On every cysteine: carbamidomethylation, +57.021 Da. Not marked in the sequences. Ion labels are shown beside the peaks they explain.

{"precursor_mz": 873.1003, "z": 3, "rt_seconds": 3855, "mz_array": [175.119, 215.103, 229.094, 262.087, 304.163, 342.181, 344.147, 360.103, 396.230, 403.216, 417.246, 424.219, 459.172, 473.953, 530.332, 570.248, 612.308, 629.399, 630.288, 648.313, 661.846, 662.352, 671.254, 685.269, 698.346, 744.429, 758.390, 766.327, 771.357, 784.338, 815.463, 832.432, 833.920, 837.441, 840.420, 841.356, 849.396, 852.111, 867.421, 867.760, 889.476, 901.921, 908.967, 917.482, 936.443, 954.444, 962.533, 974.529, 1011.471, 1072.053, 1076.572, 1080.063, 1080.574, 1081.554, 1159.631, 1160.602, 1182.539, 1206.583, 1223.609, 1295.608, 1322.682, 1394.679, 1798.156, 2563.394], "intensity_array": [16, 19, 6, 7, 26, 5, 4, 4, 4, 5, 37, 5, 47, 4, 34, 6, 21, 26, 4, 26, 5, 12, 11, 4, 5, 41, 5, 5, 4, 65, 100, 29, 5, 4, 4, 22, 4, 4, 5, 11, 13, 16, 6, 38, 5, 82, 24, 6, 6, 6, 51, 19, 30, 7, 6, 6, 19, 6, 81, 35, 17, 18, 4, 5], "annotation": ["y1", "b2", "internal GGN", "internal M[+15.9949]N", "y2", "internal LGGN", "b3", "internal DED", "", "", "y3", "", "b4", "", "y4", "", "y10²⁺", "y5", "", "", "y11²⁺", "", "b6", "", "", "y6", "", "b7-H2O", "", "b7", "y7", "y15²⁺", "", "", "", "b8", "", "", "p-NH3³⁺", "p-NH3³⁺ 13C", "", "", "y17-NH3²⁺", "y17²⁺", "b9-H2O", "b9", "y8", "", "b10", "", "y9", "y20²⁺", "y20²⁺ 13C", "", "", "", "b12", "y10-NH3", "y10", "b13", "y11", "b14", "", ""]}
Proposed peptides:
1. VDEDPDLGLGGNLVM[+15.9949]NFADVLLER	confident
PTMs: oxidation on M15; Chemical formula: C113H181N29O40S; Explained intensity: 85%; Bonds covered: 20 of 23; Observed mass: 2616.279 Da

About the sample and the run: The material is from Homo sapiens. Peptides were produced with trypsin as the protease. Frag. method: HCD.